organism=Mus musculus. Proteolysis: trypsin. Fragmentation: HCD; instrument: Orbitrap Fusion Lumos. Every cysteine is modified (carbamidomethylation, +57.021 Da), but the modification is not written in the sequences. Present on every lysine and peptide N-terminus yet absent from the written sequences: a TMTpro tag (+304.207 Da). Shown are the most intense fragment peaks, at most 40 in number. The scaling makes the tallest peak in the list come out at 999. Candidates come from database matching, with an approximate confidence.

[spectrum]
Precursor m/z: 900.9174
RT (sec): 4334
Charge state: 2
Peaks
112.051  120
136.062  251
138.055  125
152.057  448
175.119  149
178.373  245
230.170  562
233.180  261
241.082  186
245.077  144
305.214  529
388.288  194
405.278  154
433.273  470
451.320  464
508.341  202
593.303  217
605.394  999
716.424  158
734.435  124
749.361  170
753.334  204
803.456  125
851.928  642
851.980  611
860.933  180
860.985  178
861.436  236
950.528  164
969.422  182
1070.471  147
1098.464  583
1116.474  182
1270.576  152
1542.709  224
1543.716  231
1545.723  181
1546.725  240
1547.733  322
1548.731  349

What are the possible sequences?
QCCFS(ph)EPGK
Match confidence: 0.99
Close rivals: none found

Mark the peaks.
* 605.394 = y(3)
* 851.928 = p-H3PO4++
* 1098.464 = b(6)-H3PO4
* 305.214 = cleaved tag
* 433.273 = b(1)
* 451.320 = y(1)
* 593.303 = b(2)
* 753.334 = b(3)
* 508.341 = y(2)
* 969.422 = b(5)-H3PO4
* 950.528 = y(6)-H3PO4
* 716.424 = y(4)-H2O
* 405.278 = a(1)
* 1270.576 = y(8)-H3PO4
* 803.456 = y(5)-H3PO4
* 734.435 = y(4)

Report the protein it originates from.
Protein Shroom1 (Shroom1, Q5SX79), residues 220 to 228.

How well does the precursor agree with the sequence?
Expected m/z 900.9189; deviation -1.7 ppm.

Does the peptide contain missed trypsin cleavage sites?
Count: 0.